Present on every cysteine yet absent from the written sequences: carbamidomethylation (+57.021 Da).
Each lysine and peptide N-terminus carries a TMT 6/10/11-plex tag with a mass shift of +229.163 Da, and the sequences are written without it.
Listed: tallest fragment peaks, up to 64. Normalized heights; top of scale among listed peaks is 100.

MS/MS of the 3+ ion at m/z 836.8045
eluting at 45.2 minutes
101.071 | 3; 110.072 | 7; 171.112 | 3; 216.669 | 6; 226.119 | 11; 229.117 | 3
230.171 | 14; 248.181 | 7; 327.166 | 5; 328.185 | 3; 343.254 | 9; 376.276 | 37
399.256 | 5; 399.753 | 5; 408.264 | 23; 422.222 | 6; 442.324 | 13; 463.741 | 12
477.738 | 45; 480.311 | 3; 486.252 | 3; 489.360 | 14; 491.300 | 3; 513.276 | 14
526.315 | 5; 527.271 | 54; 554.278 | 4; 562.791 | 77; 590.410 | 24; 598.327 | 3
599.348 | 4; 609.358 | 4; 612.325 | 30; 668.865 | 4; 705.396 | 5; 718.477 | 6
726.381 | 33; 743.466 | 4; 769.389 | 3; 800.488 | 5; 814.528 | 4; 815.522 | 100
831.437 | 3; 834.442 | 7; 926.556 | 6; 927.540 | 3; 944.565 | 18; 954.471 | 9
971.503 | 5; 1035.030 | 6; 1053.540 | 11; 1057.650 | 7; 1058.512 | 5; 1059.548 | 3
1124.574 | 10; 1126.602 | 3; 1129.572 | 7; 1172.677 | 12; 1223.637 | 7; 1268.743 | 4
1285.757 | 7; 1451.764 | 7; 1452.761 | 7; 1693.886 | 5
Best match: IHECGQVAVLDIEPQTLK, confident, 99%
Theoretical neutral mass: 2507.3823 Da
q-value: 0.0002
Source protein: 55 kDa erythrocyte membrane protein (Mpp1, Q6F6B2)
Organism: Rattus norvegicus
Order not fixed by the main ion series: G5-Q6, P14-Q15
Annotated peaks:
- 376.28: y1 +K
- 489.36: y2 +L
- 590.41: y3 +T
- 815.52: y5 +PQ
- 408.26: y5++
- 944.57: y6 +E
- 1057.65: y7 +I
- 1172.68: y8 +D
- 1285.76: y9 +L
- 343.25: b1 +I
- 480.31: b2 +H
- 609.36: b3 +E
- 769.39: b4 +C
- 954.47: b6 +GQ
- 477.74: b6++
- 1053.54: b7 +V
- 527.27: b7++
- 1124.57: b8 +A
- 562.79: b8++
- 1223.64: b9 +V
- 612.33: b9++
- 668.87: b10++ +L
- 1451.76: b11 +D
- 726.38: b11++
- 1693.89: b13 +IE
- 399.26: y5-H2O++
- 399.75: y5-NH3++
- 926.56: y6-H2O
- 927.54: y6-NH3
- 1268.74: y9-NH3
- 554.28: b8-NH3++
- 171.11: internal VA
- 226.12: internal PQ
- 229.12: internal LD
- 327.17: internal PQT
- 328.19: internal VLD
- 101.07: Imm-Q
- 110.07: Imm-H
- 230.17: cleaved tag
- 1452.76: b11 iso1

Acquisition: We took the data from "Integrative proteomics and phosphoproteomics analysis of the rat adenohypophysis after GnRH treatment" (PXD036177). The specimen is from Rattus norvegicus. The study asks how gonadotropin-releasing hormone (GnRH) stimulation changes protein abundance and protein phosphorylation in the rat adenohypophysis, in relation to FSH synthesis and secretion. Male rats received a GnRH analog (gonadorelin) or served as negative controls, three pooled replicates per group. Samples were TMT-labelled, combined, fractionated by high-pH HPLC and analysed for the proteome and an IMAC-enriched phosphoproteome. Recorded for this sample: material: adenohypophysis; multiplexed conditions: negative control and GnRH (gonadorelin) treated. The protease here was trypsin. Which instrument and fragmentation? Q Exactive HF and HCD.